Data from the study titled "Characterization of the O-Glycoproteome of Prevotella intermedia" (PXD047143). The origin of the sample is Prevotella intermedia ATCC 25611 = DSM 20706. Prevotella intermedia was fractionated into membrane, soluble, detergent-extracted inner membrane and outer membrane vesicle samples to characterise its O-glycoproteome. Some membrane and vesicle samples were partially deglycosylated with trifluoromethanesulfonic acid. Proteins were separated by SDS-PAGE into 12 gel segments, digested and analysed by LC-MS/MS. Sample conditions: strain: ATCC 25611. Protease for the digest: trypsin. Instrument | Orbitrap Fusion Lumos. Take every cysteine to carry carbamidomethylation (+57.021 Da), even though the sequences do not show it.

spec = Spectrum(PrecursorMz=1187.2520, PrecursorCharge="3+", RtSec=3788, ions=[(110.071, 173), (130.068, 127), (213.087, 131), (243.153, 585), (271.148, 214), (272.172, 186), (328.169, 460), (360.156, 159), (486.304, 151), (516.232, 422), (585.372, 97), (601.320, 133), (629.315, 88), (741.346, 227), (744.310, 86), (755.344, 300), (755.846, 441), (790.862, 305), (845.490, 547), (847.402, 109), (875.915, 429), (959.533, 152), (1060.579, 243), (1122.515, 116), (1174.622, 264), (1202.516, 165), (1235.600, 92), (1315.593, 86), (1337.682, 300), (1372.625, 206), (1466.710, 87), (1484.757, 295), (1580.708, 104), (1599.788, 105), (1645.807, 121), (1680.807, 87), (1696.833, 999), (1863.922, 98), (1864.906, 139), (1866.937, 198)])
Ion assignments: y14 (1696.833) | a2 (243.153) | y7 (845.490) | b3 (328.169) | b13^2 isotope (755.846) | b16^2 (875.915) | b5 (516.232) | b14^2 (790.862) | y11 (1337.682) | b13^2 (755.344) | y12 (1484.757) | y10 (1174.622) | y9 (1060.579) | b2 (271.148) | b12 (1372.625) | y16 (1866.937) | y2 (272.172) | imm. H (110.071) | b10 (1202.516) | PDF internal (360.156) | y8 (959.533) | y4 (486.304) | a6 (601.320) | PD internal (213.087) | b15^2 (847.402) | y13 (1599.788) | b14 (1580.708) | b17 (1863.922) | y5 (585.372) | b6 (629.315) | b11 (1315.593)
Best hit: (+26.02)-LMGMGIFCHELGHALGLPDFYNTNPYVTLPR (confidence 0.90)
Precursor error: +2.6 ppm; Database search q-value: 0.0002; Neutral mass: 3558.734 Da